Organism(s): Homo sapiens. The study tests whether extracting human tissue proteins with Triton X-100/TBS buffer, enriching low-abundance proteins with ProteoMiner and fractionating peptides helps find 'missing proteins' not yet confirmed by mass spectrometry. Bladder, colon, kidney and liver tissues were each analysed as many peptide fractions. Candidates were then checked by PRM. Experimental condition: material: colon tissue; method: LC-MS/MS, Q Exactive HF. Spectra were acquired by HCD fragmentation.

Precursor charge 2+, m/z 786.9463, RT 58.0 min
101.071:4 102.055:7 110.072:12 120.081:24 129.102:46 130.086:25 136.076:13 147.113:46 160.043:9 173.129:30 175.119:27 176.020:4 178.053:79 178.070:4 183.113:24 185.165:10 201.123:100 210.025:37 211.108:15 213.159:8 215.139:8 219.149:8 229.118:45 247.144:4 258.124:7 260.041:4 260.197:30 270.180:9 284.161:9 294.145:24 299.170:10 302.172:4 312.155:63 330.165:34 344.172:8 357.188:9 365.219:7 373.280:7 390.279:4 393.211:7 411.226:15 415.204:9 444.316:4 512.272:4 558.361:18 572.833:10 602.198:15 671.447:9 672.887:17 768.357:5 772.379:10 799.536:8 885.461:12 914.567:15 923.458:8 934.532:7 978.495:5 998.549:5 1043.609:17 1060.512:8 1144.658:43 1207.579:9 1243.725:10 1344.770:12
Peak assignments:
- y1 +K, 147.113
- y2 +I, 260.197
- y3 +L, 373.280
- y4 +A, 444.316
- y5 +N, 558.361
- y6 +I, 671.447
- y7 +K, 799.536
- y8 +D, 914.567
- y9 +E, 1043.609
- y10 +T, 1144.658
- y10 2+, 572.833
- y11 +V, 1243.725
- y12 +T, 1344.770
- y12 2+, 672.887
- b2 +EV, 229.118
- b3 +T, 330.165
- y1-H2O, 129.102
- y1-NH3, 130.086
- b2-H2O, 211.108
- b3-H2O, 312.155
- b4-H2O, 411.226
- b5-H2O, 512.272
- a1, 102.055
- a2, 201.123
- a3, 302.172
- internal INA, 299.170
Match: EVTVTEDKINALIK (confidence 99%)
Modified residues: none
Molecular formula: C69H121N17O24
Monoisotopic mass: 1571.8770 Da
Bond coverage: 12 of 13
Protein match: Large ribosomal subunit protein P1 (RPLP1, P05386)
Location: 20-33
Species: Homo sapiens
Residues whose order the peaks leave open: E1-V2